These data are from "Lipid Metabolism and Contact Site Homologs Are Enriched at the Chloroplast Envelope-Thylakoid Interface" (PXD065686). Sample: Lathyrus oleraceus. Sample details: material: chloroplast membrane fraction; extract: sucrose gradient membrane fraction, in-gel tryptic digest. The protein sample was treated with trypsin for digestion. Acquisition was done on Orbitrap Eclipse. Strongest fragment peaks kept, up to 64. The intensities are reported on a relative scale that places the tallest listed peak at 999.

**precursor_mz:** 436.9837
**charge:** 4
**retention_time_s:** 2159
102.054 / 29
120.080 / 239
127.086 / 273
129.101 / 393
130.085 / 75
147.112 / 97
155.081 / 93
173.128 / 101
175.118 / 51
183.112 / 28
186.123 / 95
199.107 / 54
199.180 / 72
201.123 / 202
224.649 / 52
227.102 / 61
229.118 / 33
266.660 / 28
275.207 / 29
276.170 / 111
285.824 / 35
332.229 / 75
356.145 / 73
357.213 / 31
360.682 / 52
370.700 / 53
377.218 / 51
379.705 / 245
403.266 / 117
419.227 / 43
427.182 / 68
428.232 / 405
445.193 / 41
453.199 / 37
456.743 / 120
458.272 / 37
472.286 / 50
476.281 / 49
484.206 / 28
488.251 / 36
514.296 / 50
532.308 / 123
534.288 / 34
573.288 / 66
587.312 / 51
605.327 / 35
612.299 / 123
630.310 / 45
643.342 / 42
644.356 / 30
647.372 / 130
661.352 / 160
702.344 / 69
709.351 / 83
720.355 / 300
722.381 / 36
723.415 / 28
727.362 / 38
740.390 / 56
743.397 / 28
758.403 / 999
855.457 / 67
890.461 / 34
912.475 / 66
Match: FKTVEDLGPPEEAGKK 99%
Mods: none; Elemental formula: C78H125N19O26; Calculated mass: 1743.9043 Da; Intensity explained: 87%; Backbone bonds with an ion: 13 of 15; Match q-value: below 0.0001; From protein: PsbP domain-containing protein 1 (KIW84_030677, A0A9D5AUA0); Protein's organism: Pisum sativum; Observed mass: 1743.906 Da; Order not fixed by the main ion series: F1-K2, V4-E5
Ions assigned:
147.112 → y1
275.207 → y2
332.229 → y3
403.266 → y4
532.308 → y5
266.660 → y5²⁺
661.352 → y6
758.403 → y7
379.705 → y7²⁺
855.457 → y8
428.232 → y8²⁺
285.824 → y8³⁺
912.475 → y9
456.743 → y9²⁺
276.170 → b2
377.218 → b3
605.327 → b5
720.355 → b6
360.682 → b6²⁺
890.461 → b8
129.101 → y1-H2O
130.085 → y1-NH3
514.296 → y5-H2O
643.342 → y6-H2O
740.390 → y7-H2O
370.700 → y7-H2O²⁺
419.227 → y8-H2O²⁺
458.272 → b4-H2O
587.312 → b5-H2O
702.344 → b6-H2O
127.086 → int. GP-CO
155.081 → int. GP
173.128 → int. TV-CO
183.112 → int. TV-H2O
186.123 → int. GK
199.107 → int. PE-CO
201.123 → int. TV
227.102 → int. PE
229.118 → int. VE
356.145 → int. PEE
427.182 → int. PEEA
445.193 → int. TVED
453.199 → int. PPEE
484.206 → int. PEEAG
612.299 → int. PEEAGK
102.054 → immonium E
120.080 → immonium F